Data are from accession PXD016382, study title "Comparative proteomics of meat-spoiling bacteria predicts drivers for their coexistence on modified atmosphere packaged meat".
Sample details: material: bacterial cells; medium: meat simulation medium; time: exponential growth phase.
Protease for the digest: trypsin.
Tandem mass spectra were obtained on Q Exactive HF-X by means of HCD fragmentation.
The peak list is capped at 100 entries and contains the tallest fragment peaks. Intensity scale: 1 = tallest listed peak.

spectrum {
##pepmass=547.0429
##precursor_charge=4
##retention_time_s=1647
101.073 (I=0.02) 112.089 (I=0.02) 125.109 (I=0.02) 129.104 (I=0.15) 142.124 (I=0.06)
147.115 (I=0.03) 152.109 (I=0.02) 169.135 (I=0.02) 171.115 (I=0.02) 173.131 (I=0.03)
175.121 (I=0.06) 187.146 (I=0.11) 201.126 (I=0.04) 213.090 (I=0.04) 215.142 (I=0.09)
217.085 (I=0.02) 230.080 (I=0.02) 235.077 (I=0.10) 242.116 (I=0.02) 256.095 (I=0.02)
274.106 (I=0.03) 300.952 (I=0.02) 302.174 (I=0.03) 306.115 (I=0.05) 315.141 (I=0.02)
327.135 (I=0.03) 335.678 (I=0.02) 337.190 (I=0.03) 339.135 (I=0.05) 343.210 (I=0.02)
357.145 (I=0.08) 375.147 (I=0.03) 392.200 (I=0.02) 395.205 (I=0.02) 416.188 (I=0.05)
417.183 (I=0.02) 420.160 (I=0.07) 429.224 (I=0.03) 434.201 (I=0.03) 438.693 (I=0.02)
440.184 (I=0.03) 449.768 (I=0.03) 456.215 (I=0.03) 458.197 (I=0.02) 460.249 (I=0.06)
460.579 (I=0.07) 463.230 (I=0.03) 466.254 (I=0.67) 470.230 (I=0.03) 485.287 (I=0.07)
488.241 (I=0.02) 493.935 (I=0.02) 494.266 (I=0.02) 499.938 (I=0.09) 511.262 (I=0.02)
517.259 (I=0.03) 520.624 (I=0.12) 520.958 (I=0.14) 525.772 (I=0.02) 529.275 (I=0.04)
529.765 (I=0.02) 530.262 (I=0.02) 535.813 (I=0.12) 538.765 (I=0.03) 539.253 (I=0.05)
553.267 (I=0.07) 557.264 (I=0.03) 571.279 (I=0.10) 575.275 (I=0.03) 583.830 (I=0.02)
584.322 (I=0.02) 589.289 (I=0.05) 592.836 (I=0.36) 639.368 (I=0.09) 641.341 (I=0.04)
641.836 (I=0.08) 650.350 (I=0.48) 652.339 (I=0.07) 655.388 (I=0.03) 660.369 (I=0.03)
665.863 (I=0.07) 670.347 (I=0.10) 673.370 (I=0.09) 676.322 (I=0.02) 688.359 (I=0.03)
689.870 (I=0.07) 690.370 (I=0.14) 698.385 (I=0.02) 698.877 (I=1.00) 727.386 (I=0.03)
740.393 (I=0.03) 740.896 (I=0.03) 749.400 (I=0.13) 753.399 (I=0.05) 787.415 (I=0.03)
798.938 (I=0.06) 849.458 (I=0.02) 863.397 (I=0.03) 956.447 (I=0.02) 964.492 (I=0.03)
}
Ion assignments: 175.121 -> y1 +R | 343.210 -> y3 +PA | 449.768 -> y8++ | 485.287 -> y9++ +A | 535.813 -> y10++ +T | 592.836 -> y11++ +N | 650.350 -> y12++ +N(deam) | 698.877 -> y13++ +P | 466.254 -> y13+++ | 749.400 -> y14++ +T | 499.938 -> y14+++ | 798.938 -> y15++ +V | 849.458 -> y16++ +T | 215.142 -> b2 +LT | 488.241 -> b5 +DGT | 589.289 -> b6 +T | 688.359 -> b7 +V | 583.830 -> y11-H2O++ | 584.322 -> y11-NH3++ | 641.341 -> y12-H2O++ | 641.836 -> y12-NH3++ | 689.870 -> y13-H2O++ | 690.370 -> y13-NH3++ | 740.393 -> y14-H2O++ | 470.230 -> b5-H2O | 571.279 -> b6-H2O | 670.347 -> b7-H2O | 187.146 -> a2 | 302.174 -> a3 | 460.249 -> a5 | 173.131 -> internal TV-CO | 201.126 -> internal TV | 213.090 -> internal PN(deam) | 217.085 -> internal TD | 230.080 -> internal N(deam)N | 256.095 -> internal TDG-H2O | 274.106 -> internal TDG | 327.135 -> internal PN(deam)N | 112.089 -> R-NH3 immonium | 740.896 -> y14-H2O++ isotope
ID: LTDGTTVTPN(deam)NTASRPSKPAR (confidence 95%)
Protein's organism: Leuconostoc gasicomitatum; Order not fixed by the main ion series: L1-T2, D3-T5, S14-K18, P19-A20